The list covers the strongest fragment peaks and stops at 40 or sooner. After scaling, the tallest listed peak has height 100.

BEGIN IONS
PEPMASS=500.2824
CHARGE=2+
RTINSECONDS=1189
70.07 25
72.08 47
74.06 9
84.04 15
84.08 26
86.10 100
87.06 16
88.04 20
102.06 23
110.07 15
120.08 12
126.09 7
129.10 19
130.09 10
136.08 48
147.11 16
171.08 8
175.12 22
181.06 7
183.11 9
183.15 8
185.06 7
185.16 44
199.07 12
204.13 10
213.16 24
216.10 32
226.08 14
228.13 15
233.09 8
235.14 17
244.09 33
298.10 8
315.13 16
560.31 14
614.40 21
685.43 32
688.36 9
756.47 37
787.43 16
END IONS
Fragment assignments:
175.12 y1
614.40 y5
685.43 y6
756.47 y7
244.09 b2
315.13 b3
226.08 b2-H2O
298.10 b3-NH3
87.06 a1
216.10 a2
185.16 int IV-CO
213.16 int IV
228.13 int IN
72.08 Imm-V
84.04 Imm-E-H2O
86.10 Imm-L/I
102.06 Imm-E
Top candidate: NEAAINIVR [confident]
Calculated monoisotopic mass: 998.5509 Da | Precursor mass error: -0.6 ppm | Bonds covered: 4 of 8 | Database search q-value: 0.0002 | Residues the ladder does not order: N1-E2, I5-V8

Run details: Origin (species): Drosophila melanogaster. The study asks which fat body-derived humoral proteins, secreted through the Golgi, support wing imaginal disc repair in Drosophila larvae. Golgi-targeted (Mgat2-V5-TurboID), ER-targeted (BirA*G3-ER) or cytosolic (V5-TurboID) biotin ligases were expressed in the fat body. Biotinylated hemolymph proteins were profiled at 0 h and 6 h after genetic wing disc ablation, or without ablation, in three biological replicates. Experimental condition: material: larval hemolymph; genotype: fat body Mgat2-V5-TurboID (Golgi-targeted); treatment: wing disc ablation. Peptides were produced with trypsin as the protease. For these measurements the instrument was Q Exactive and fragmentation was done by HCD.